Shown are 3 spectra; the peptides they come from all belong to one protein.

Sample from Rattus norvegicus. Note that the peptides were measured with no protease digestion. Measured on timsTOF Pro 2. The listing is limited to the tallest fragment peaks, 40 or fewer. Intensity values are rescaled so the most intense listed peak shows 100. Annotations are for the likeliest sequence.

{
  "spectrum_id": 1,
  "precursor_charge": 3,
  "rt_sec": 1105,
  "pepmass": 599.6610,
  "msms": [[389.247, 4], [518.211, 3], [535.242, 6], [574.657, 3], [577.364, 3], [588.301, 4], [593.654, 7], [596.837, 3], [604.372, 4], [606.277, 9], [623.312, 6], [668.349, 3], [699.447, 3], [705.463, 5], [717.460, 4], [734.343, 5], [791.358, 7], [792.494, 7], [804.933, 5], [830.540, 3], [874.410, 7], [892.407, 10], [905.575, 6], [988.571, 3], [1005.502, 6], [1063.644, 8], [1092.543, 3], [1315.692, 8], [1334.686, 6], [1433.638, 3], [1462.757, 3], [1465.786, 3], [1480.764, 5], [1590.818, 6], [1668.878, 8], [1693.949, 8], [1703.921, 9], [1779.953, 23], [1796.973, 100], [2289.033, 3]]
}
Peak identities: 577.364 = y5+, 705.463 = y6+, 792.494 = y7+, 905.575 = y8+, 1063.644 = y10+, 1668.878 = y16+, 535.242 = b5+, 606.277 = b6+, 734.343 = b7+, 791.358 = b8+, 892.407 = b9+, 1005.502 = b10+, 1092.543 = b11+, 1480.764 = b14+, 804.933 = b15++, 518.211 = b5-NH3+, 874.410 = b9-H2O+, 1315.692 = b13-H2O+, 1462.757 = b14-H2O+, 1590.818 = b15-H2O+, 1703.921 = b16-H2O+, 593.654 = prec-H2O+++, 1796.973 = prec+, 389.247 = int KIF
Possible peptides:
- KGAYDAQGTLSKIFKLG	very strong

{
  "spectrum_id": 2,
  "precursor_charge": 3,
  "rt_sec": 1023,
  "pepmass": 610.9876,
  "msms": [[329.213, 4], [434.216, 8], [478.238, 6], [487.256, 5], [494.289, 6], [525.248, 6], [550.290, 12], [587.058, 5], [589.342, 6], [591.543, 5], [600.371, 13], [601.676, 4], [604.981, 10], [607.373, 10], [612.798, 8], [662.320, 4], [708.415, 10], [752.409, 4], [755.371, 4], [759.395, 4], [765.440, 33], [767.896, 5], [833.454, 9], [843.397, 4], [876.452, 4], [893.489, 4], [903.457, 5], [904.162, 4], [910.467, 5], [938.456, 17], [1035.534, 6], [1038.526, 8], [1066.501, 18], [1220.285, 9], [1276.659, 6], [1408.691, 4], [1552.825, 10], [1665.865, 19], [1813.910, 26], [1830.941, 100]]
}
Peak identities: 494.289 = y4+, 607.373 = y5+, 708.415 = y6+, 765.440 = y7+, 893.489 = y8+, 589.342 = b6+, 752.409 = b7+, 434.216 = b8++, 938.456 = b9+, 1066.501 = b10+, 612.798 = b12++, 1552.825 = b15+, 1665.865 = b16+, 833.454 = b16++, 876.452 = y8-NH3+, 843.397 = y16-NH3++, 525.248 = b10-NH3++, 767.896 = b15-H2O++, 910.467 = a9+, 1038.526 = a10+, 604.981 = prec-H2O+++, 1830.941 = prec+, 329.213 = int LSK
Possible peptides:
- KGFKGAYDAQGTLSKIF	very strong

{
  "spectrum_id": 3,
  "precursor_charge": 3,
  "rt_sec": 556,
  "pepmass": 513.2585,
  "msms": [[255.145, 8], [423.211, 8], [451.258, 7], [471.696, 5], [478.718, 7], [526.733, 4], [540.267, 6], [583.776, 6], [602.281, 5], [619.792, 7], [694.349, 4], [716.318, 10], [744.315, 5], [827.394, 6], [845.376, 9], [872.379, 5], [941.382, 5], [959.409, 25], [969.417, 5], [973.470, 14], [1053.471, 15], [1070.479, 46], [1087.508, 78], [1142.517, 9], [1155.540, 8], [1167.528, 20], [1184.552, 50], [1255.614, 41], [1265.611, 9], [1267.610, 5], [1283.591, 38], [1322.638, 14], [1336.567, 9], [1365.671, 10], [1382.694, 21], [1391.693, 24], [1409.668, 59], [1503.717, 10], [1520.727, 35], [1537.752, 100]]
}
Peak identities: 255.145 = y2+, 451.258 = y4+, 694.349 = y6+, 1322.638 = y11+, 1409.668 = y12+, 973.470 = b8+, 1087.508 = b9+, 1184.552 = b10+, 1382.694 = b12+, 827.394 = b7-NH3+, 478.718 = b8-NH3++, 1070.479 = b9-NH3+, 1167.528 = b10-NH3+, 583.776 = b10-H2O++, 1265.611 = b11-H2O+, 1365.671 = b12-NH3+, 1537.752 = prec+
Possible peptides:
- KSQRTQDENPVVH	very strong

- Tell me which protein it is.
  Myelin basic protein (Mbp, P02688).

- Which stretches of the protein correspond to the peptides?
  KSQRTQDENPVVH (100-112), KGFKGAYDAQGTLSKIF (163-179), KGAYDAQGTLSKIFKLG (166-182).

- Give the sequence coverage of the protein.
  33 of 195 residues, which is 17%.